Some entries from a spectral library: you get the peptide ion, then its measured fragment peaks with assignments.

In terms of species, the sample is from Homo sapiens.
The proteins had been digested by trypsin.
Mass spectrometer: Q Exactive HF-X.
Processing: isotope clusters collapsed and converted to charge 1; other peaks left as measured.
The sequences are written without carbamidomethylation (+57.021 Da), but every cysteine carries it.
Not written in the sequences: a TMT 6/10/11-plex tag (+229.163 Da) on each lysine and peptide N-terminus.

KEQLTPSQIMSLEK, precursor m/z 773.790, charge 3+
```
230.170 | 10000 [cleaved tag]
376.275 | 8961 [y1]
1058.660 | 8143 [b5]
1013.625 | 6531
844.529 | 5600 [b3]
1370.804 | 5563 [b8]
620.400 | 5557
957.613 | 5338 [b4]
836.474 | 4594 [y5]
705.434 | 4480 [y4]
870.532 | 4462
929.618 | 3739 [a4]
1546.813 | 3595
303.101 | 3542
505.318 | 3472 [y2]
244.093 | 3361
1030.665 | 2906 [a5]
746.408 | 2775
733.484 | 2458
1352.792 | 2363 [b8-H2O]
1040.650 | 2314 [b5-H2O]
1342.808 | 2271 [a8]
374.138 | 2208
618.401 | 2139 [y3]
716.470 | 2062 [b2]
447.313 | 2060
1259.772 | 2053
1242.746 | 2046 [b7]
343.254 | 1927
804.521 | 1876
175.119 | 1822
816.534 | 1697 [a3]
1261.700 | 1662 [y9]
313.151 | 1645 [PSQ internal]
430.286 | 1622
102.055 | 1551 [imm(E)]
949.558 | 1533 [y6]
1483.887 | 1487 [b9]
339.166 | 1479
259.092 | 1446
110.071 | 1443
869.529 | 1401
226.082 | 1396
435.268 | 1358
2163.233 | 1345
174.058 | 1315
661.326 | 1164
357.177 | 1141
933.563 | 1137
295.140 | 1121 [PSQ-H2O internal]
1061.602 | 1117
471.313 | 1100
243.134 | 1089
101.071 | 1075 [imm(Q)]
241.082 | 1009
311.171 | 1009
120.081 | 996
705.342 | 987
752.422 | 982
1310.696 | 973
294.145 | 946
248.180 | 904
315.259 | 894
1224.733 | 889 [b7-H2O]
```
Assignment confidence: 0.99

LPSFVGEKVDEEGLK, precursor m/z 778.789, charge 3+
```
2334.358 | 10000 [precursor]
230.170 | 4287 [cleaved tag]
1556.818 | 3374
2177.233 | 3042
359.213 | 2854
1863.067 | 2815
2180.237 | 2065
472.298 | 1993
1530.899 | 1722 [b10]
804.466 | 1261 [y5]
376.276 | 1210 [y1]
1398.687 | 936
1432.842 | 824
546.382 | 782 [y3]
1316.800 | 769 [b8]
175.119 | 768
919.495 | 745 [y6]
110.071 | 724
213.075 | 695
1976.152 | 693
331.218 | 645
444.303 | 630
1401.697 | 545
136.076 | 490
1704.935 | 476
176.160 | 458
173.150 | 441
2105.195 | 423
2316.346 | 411
2159.211 | 405
1018.565 | 399 [y7]
675.425 | 396 [y4]
120.081 | 370 [imm(F)]
1788.986 | 363 [b12]
1298.790 | 315 [b8-H2O]
1059.608 | 311
581.342 | 308
1397.851 | 300 [b9-H2O]
656.383 | 294
1088.636 | 285
1959.084 | 281 [b14]
317.202 | 281
902.525 | 276
786.456 | 274 [y5-H2O]
188.160 | 266
248.181 | 263
2272.302 | 258
1617.895 | 254
845.456 | 254
973.610 | 252
1659.938 | 251 [b11]
1415.868 | 242 [b9]
1847.005 | 240
2020.091 | 231
1678.979 | 226
746.387 | 226
186.153 | 222
989.572 | 219
1530.984 | 215
803.453 | 213
1375.823 | 209 [y8]
1872.144 | 208
616.330 | 202
332.161 | 202
```
Assignment confidence: 0.98